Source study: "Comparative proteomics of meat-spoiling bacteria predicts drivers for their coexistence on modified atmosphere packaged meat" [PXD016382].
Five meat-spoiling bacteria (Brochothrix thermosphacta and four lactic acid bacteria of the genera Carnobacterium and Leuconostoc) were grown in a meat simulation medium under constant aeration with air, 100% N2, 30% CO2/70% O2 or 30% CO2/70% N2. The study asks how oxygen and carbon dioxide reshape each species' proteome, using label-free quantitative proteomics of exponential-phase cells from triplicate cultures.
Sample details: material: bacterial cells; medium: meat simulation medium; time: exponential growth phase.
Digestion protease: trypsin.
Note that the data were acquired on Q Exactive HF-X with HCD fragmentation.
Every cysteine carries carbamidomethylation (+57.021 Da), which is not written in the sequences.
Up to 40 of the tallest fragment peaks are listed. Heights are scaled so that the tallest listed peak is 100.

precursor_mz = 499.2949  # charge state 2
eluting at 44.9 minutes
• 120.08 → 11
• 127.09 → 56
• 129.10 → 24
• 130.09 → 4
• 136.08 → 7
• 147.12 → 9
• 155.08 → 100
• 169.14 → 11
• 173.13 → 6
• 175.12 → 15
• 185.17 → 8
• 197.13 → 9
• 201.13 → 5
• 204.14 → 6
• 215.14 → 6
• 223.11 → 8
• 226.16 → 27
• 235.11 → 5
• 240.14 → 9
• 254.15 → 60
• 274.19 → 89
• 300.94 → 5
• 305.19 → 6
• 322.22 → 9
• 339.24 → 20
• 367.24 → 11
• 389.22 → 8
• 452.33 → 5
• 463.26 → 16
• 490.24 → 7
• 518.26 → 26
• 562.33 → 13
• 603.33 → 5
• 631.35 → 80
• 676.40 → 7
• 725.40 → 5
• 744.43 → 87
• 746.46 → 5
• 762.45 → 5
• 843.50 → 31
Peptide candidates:
  GPVILEDVR (0.99)
Chemical formula: C44H76N12O14 | Calculated mass: 996.5604 Da | Precursor error: +14.9 ppm | Explained intensity: 76% | Bond coverage: 7 of 8 | Precursor neutral mass: 996.575 Da
Peak labels:
127.09	a2
155.08	b2
169.14	internal PV-CO
175.12	y1
197.13	internal PV
226.16	a3
254.15	b3
274.19	y2
339.24	a4
367.24	b4
389.22	y3
518.26	y4
631.35	y5
744.43	y6
843.50	y7